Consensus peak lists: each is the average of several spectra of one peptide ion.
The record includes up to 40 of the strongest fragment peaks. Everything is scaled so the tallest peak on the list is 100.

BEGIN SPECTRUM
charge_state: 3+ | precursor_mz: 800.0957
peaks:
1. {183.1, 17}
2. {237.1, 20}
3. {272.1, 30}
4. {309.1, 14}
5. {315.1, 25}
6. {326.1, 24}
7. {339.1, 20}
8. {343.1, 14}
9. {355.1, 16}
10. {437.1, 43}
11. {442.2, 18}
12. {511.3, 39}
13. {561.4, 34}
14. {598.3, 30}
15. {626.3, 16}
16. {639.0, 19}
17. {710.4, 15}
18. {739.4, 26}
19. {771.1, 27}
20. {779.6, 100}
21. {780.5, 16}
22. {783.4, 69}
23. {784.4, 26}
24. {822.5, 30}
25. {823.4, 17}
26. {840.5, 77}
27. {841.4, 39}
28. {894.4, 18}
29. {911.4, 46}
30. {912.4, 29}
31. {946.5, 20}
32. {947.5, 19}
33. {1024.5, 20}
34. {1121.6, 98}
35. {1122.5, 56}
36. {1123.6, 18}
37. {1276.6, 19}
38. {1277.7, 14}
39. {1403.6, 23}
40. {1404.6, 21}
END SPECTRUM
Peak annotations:
y2: 272.1
y3: 343.1
y5: 511.3
y6: 598.3
y8: 783.4
y9: 911.4
y10: 1024.5
y11: 1121.6
y11++: 561.4
y15++: 779.6
b3: 355.1
b6: 626.3
b7: 739.4
b8: 840.5
y3-NH3: 326.1
y9-NH3: 894.4
b8-H2O: 822.5
y8 M+1: 784.4
b8 M+1: 841.4
y9 M+1: 912.4
y11 M+1: 1122.5
Call: KPEATVLTPPNQ(deam)PLQGQSPAAPR
Conf.: 50%
Not ruled out: KPEATVLTPPN(deam)QPLQGQSPAAPR (45%)

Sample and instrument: The sample was obtained from Zea mays. Fragmented by HCD. Fragment m/z values are accurate only to about 0.5.